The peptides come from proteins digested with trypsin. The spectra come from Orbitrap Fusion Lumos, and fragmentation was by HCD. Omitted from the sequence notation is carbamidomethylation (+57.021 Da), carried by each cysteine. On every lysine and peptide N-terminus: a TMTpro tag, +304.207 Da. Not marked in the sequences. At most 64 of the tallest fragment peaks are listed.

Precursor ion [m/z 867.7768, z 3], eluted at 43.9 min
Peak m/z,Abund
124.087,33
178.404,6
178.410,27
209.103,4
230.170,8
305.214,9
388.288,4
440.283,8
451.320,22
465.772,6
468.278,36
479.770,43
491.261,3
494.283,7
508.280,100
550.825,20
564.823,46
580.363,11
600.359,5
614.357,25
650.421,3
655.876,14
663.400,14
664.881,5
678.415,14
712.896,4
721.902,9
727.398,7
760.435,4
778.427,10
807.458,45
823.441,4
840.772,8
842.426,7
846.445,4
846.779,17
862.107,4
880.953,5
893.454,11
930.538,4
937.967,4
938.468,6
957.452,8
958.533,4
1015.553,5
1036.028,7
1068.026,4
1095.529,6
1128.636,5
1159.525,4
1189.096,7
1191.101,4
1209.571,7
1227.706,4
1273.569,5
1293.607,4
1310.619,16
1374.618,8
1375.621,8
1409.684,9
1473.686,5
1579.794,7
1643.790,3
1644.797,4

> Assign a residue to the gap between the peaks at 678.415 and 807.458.
With a residue mass of 129.043, glutamate (E) matches the gap of 129.043.

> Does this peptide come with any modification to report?
Yes, modified as follows: oxidation on W11 and oxidation on M14.

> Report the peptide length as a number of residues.
Peptide length = 16 residues.

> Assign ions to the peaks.
- y1, 451.320
- y2, 580.363
- y3, 727.398
- y4, 842.426
- y5, 957.452
- y6, 1159.525
- y7, 1273.569
- y8, 1374.618
- b1, 468.278
- b3, 678.415
- b4, 807.458
- b8, 1227.706
- b8²⁺, 614.357
- b9²⁺, 664.881
- b10²⁺, 721.902
- b13²⁺, 937.967
- y3-CH4SO, 663.400
- y4-CH4SO, 778.427
- y5-CH4SO, 893.454
- y6-CH4SO, 1095.529
- y7-CH4SO, 1209.571
- y8-CH4SO, 1310.619
- b9-H2O²⁺, 655.876
- b10-H2O²⁺, 712.896
- a1, 440.283
- a3, 650.421
- precursor-CH4SO³⁺, 846.445
- precursor-NH3³⁺, 862.107
- intact tag, 305.214
- b13²⁺ isotope, 938.468
- y8 isotope, 1375.621

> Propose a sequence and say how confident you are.
  YPIEHGIITNW[+15.9949]DDM[+15.9949]EK | 0.90

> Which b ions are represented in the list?
b1, b3, b4, b8, b9, b10 and b13.

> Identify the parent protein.
Actin, alpha skeletal muscle (ACTA1, P68133), residues 71 to 86; the same sequence is also encoded elsewhere (other genes: 3).